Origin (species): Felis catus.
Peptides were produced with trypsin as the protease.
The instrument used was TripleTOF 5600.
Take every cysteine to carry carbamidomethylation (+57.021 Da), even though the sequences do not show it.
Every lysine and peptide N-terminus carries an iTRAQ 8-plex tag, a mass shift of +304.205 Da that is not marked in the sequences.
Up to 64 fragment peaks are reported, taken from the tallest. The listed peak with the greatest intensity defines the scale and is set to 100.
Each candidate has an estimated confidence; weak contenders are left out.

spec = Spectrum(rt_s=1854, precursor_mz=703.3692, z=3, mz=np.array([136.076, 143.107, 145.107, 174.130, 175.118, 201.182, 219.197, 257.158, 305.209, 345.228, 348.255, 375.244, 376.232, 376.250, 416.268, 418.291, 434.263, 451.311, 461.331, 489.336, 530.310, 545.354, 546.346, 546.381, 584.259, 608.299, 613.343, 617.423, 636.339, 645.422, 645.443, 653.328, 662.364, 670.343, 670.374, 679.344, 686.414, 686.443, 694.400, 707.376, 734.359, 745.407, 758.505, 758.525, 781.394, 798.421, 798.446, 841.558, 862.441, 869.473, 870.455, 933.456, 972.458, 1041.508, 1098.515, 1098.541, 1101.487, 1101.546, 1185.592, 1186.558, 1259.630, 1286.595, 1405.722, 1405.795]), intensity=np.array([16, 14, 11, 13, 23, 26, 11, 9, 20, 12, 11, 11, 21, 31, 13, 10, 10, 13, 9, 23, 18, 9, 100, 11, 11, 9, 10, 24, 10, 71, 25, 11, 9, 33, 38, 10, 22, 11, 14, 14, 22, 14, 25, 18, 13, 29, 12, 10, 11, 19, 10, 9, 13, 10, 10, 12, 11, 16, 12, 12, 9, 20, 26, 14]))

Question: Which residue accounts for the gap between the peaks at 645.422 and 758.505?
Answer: The spacing of 113.083 matches leucine or isoleucine (L/I), whose residue mass is 113.084.

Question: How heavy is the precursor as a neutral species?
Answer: Evaluating 3 × (m/z − 1.00728) gives 2107.086 Da.

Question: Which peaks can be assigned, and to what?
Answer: y1 +R at 175.118; y3 +AV at 345.228; y4 +A at 416.268; y5 +N at 530.310; y7 +GM[Oxidation] at 734.359; y9 +AQ at 933.456; b1 +A at 376.250; b2 +I at 489.336; b3 +G at 546.346; b4 +V at 645.422; b5 +L at 758.505; y2-NH3 at 257.158; y6-CH4SO at 613.343; y8-CH4SO at 798.421; y11-CH4SO at 1041.508; b6-H2O at 841.558; a1 at 348.255; a2 at 461.331

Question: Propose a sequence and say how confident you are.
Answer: AIGVLTSGGDAQGM[Oxidation]NAAVR
Assignment confidence: 0.99

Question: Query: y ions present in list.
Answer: y1, y3, y4, y5, y7 and y9.

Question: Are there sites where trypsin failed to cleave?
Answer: Zero.

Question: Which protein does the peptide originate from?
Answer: ATP-dependent 6-phosphofructokinase (PFKP, A0ABI7YTJ9), residues 158 to 176 (other genes whose proteins hold it: 1).